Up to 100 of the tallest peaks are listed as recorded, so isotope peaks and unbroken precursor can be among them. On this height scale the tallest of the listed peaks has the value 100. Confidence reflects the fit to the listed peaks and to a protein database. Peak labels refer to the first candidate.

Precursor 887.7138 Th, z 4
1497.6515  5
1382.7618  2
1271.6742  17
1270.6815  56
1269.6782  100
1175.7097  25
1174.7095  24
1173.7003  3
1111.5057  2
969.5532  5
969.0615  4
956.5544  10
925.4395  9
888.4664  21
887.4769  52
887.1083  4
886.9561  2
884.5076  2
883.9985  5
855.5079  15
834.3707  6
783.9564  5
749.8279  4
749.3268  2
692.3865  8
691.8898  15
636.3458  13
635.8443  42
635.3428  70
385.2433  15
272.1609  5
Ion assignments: 855.51 = y8, 956.55 = y9 +T, 1269.68 = y12 +PTD, 635.34 = y12^2, 1382.76 = y13 +I, 691.89 = y13^2, 783.96 = y15^2 +AL, 884.00 = y17^2 +SL, 969.06 = y19^2 +GI, 925.44 = b8, 1111.51 = b10 +GE, 1497.65 = b13 +QEE, 749.33 = b13^2, 834.37 = b15^2 +LG, 272.16 = SLA internal, 385.24 = ISLA internal, 635.84 = y12^2 M+1, 636.35 = y12^2 M+2, 692.39 = y13^2 M+1, 749.83 = b13^2 M+1, 884.51 = y17^2 M+1, 1270.68 = y12 M+1, 1271.67 = y12 M+2
Possible peptides:
1. AYDPDHLLGEQEELGISLALIPTDTPGVEIGKR selected as M+1 85%
2. AYDPDHLLGEEEELGISLALIPTDTPGVEIGKR 5%
Different peptides fit this precursor.
PTMs: none
Monoisotopic mass: 3545.8253 Da
Cleavages seen: 11 of 32
Measured neutral mass: 3546.826 Da (M+1 peak)
Residues whose order the peaks leave open: A1-L8, G9-E10, Q11-E13, S17-L18, A19-L20, P22-D24, P26-R33

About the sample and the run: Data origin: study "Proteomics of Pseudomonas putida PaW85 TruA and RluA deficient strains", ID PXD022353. Organism: Pseudomonas putida KT2440. The sample: strain: PaW85 (KT2440 isogenic); material: whole cells; genotype: rluA deletion; medium: M9 glucose + casamino acids; time: mid-log phase. Peptides were produced with trypsin as the protease. The spectra were recorded on LTQ Orbitrap XL.